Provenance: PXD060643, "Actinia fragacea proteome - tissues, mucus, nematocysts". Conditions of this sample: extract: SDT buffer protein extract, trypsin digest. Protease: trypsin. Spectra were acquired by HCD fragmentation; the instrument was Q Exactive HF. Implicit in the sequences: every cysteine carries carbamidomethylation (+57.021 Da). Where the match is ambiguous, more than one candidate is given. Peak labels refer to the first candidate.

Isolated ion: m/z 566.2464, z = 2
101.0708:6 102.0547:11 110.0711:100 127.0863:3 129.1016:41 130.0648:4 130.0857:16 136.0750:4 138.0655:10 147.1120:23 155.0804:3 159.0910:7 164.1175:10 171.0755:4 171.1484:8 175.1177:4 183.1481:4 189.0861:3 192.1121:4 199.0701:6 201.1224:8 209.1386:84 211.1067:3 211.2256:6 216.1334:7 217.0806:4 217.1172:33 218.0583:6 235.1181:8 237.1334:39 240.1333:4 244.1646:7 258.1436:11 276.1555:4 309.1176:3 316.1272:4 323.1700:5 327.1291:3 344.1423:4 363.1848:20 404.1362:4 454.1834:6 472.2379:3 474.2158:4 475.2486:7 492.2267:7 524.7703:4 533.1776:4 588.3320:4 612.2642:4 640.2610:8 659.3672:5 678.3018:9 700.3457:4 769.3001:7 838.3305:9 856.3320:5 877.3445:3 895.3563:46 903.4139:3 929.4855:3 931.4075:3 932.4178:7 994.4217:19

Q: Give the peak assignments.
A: 147.1120 is y1 +K, 276.1555 is y2 +E, 363.1848 is y3 +S, 492.2267 is y4 +E, 678.3018 is y5 +W, 838.3305 is y6 +C, 895.3563 is y7 +G, 994.4217 is y8 +V, 237.1334 is b2 +HV, 454.1834 is b4 +GC, 640.2610 is b5 +W, 769.3001 is b6 +E, 856.3320 is b7 +S, 129.1016 is y1-H2O, 130.0857 is y1-NH3, 258.1436 is y2-H2O, 474.2158 is y4-H2O, 877.3445 is y7-H2O, 209.1386 is a2, 612.2642 is a5, 189.0861 is ES-CO internal, 199.0701 is ES-H2O internal, 217.0806 is ES internal, 218.0583 is GC internal, 316.1272 is WE internal, 404.1362 is GCW internal, 533.1776 is GCWE internal, 102.0547 is E immonium, 110.0711 is H immonium, 159.0910 is W immonium

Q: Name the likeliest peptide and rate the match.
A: HVGCWESEK - firm, 99%

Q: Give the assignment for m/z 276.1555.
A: The m/z 276.1555 peak is y2, meaning the last 2 residues (EK), charge 1+.

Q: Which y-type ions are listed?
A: y1, y2, y3, y4, y5, y6, y7 and y8.

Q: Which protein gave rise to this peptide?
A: beta-N-acetylhexosaminidase (LOC116300351, A0A6P8IF06, Actinia tenebrosa), residues 752 to 760.